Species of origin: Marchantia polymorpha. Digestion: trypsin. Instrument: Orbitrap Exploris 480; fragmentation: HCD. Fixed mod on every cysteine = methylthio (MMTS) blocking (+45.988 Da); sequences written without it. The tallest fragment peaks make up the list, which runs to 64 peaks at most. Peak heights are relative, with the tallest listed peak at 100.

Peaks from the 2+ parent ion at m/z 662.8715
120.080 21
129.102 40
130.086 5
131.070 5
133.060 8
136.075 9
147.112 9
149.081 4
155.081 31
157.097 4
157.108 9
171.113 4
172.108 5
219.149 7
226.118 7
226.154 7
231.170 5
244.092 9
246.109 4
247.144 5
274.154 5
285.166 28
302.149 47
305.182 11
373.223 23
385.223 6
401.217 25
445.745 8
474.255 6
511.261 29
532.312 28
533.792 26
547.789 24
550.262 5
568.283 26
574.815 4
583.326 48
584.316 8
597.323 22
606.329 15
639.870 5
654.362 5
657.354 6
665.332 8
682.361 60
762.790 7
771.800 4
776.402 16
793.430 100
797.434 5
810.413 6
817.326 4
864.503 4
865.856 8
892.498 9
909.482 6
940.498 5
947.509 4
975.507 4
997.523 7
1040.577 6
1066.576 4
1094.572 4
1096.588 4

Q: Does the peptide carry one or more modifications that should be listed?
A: Negative.

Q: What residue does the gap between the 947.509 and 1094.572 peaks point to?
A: Observed 147.063, residue mass 147.068, matched to phenylalanine (F).

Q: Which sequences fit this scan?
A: RQPEGPKPGFVL
Probability: 99%

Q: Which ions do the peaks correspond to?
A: imm F 120.080; y(2) 231.170; b(2) 285.166; internal-PGF 302.149; internal-PGFV 401.217; b(8)^2 445.745; b(9)^2 474.255; b(4) 511.261; y(5) 532.312; b(10)^2 547.789; b(5) 568.283; b(11)^2 597.323; prec-17^2 654.362; b(6) 665.332; b(7)-17 776.402; b(7) 793.430; b(9) 947.509; y(10) 1040.577; a(10) 1066.576; b(10) 1094.572

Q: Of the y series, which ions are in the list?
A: y2, y5 and y10.

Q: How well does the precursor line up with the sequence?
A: From the calculated m/z, 662.8722, an error of -1.1 ppm follows.

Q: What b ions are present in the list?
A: b2, b4, b5, b6, b7, b8, b9, b10 and b11.